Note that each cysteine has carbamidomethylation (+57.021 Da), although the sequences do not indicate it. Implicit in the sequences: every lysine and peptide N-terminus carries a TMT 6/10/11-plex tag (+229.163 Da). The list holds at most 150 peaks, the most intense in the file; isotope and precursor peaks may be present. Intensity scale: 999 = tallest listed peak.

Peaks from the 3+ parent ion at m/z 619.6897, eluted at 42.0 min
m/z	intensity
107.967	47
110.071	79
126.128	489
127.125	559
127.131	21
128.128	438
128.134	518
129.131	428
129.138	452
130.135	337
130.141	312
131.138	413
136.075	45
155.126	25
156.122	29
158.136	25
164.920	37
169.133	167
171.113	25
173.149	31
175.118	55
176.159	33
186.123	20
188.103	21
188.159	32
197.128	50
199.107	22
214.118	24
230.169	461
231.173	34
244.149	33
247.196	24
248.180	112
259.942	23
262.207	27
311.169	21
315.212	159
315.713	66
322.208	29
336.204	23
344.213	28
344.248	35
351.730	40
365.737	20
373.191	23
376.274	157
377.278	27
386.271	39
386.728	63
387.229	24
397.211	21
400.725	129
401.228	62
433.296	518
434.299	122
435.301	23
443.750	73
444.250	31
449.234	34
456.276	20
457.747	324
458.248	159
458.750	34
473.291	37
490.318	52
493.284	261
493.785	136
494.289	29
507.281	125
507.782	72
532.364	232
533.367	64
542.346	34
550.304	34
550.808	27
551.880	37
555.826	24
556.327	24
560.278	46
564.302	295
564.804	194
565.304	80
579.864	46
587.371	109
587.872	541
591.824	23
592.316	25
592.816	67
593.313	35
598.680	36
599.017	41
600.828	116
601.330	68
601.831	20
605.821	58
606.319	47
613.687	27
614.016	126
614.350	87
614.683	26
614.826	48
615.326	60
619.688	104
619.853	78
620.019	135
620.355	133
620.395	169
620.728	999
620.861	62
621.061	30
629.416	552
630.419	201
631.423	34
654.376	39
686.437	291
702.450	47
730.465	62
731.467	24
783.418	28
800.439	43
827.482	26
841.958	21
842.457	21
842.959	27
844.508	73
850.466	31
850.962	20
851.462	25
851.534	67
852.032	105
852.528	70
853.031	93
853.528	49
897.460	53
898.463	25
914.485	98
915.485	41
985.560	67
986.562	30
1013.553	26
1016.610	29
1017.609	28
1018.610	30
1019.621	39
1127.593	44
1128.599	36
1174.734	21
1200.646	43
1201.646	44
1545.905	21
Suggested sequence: RSPTENVNTPVGK, confident, 99%
Molecular formula: C74[13C]8H139N21[15N]2O25
Theoretical neutral mass: 1856.0522 Da
Precursor error: -2.6 ppm
Explained intensity: 65%
Backbone bonds with an ion: 10 of 12
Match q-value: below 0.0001
From protein: MAP kinase-activating death domain protein (Madd, Q80U28)
Residues: 1057-1069
Species: Mus musculus
Residues whose order the peaks leave open: S2-T4
Peak annotations:
ion	m/z
tag reporter	126.128
tag reporter	127.125
tag reporter	127.131
tag reporter	128.128
tag reporter	128.134
tag reporter	129.131
tag reporter	129.138
tag reporter	130.135
tag reporter	130.141
tag reporter	131.138
internal PV-CO	169.133
internal PT-CO	171.113
internal NV-CO	186.123
internal PV	197.128
internal PT	199.107
internal NV	214.118
whole tag	230.169
whole tag isotope	231.173
y4++	315.212
y4++ isotope	315.713
b4++	336.204
y5++	365.737
y1	376.274
y1 isotope	377.278
b1	386.271
b5++	400.725
b5++ isotope	401.228
y2	433.296
y2 isotope	434.299
y2 2nd isotope	435.301
b6-NH3++	449.234
b2-NH3	456.276
b6++	457.747
b6++ isotope	458.248
b6++ 2nd isotope	458.750
b7++	507.281
b7++ isotope	507.782
y3	532.364
y3 isotope	533.367
b8++	564.302
b8++ isotope	564.804
b8++ 2nd isotope	565.304
b9-H2O++	605.821
b9-H2O++ isotope	606.319
prec-H2O+++	613.687
prec-NH3+++	614.016
prec-NH3+++ isotope	614.350
prec-NH3+++ 2nd isotope	614.683
b9++	614.826
b9++ isotope	615.326
prec+++	619.688
prec+++ isotope	620.019
prec+++ 2nd isotope	620.355
y4	629.416
y4 isotope	630.419
y4 2nd isotope	631.423
b4-NH3	654.376
y5	730.465
y5 isotope	731.467
b5-NH3	783.418
b5	800.439
y6-NH3	827.482
y6	844.508
b6-NH3	897.460
b6-NH3 isotope	898.463
b6	914.485
b6 isotope	915.485
a7	985.560
a7 isotope	986.562
b7	1013.553
b8	1127.593
b8 isotope	1128.599

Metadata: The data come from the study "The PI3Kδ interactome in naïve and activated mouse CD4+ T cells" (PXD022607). The biological material was derived from Mus musculus. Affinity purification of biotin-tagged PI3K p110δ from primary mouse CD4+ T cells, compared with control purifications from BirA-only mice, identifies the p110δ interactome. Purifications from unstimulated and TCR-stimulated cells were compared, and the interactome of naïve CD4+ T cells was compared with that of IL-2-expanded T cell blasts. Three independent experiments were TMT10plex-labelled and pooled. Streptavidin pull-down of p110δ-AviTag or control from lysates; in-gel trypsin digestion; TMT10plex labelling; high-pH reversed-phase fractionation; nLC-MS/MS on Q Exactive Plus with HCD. Sample conditions: material: CD4+ T cell blasts; extract: streptavidin affinity purification; mixed: p110δ-AviTag vs control pull-down, unstimulated vs TCR-stimulated. The digesting enzyme was trypsin. Data were collected with HCD fragmentation on Q Exactive Plus.